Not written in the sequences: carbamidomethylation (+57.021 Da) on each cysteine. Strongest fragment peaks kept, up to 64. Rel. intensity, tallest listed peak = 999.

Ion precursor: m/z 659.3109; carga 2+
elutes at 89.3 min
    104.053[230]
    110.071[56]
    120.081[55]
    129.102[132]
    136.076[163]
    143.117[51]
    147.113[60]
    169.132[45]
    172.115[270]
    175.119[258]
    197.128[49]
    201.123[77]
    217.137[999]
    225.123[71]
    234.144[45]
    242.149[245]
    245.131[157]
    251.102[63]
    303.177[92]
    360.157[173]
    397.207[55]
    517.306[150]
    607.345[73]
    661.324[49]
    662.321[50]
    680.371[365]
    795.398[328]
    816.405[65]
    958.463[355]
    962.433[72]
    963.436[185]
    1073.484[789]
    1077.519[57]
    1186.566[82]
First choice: MLDYDYTIQR - 0.99
PTMs: none; Elemental formula: C58H88N14O19S; Calculated mass: 1316.6071 Da; Mass error: +0.1 ppm; Cleavages seen: 8 of 9; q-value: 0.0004; Observed mass: 1316.607 Da
What each peak is:
104.053 imm M
136.076 imm Y
175.119 y1
217.137 a2
242.149 internal IQ
245.131 b2
303.177 y2
360.157 b3
517.306 y4
680.371 y5
795.398 y6
958.463 y7
1073.484 y8
1186.566 y9

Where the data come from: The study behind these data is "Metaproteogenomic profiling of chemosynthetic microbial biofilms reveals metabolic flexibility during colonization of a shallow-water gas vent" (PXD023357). The sample: organism: microbial mat metagenome (Epsilon- and Gammaproteobacteria); material: filamentous microbial biofilm; setting: shallow-water marine gas vent, about 3 m depth; extract: total protein, Laemmli buffer and urea, in-gel trypsin digest; method: label-free nanoLC-MS/MS, C18, Q Exactive HF, data-dependent acquisition. Digestion: trypsin.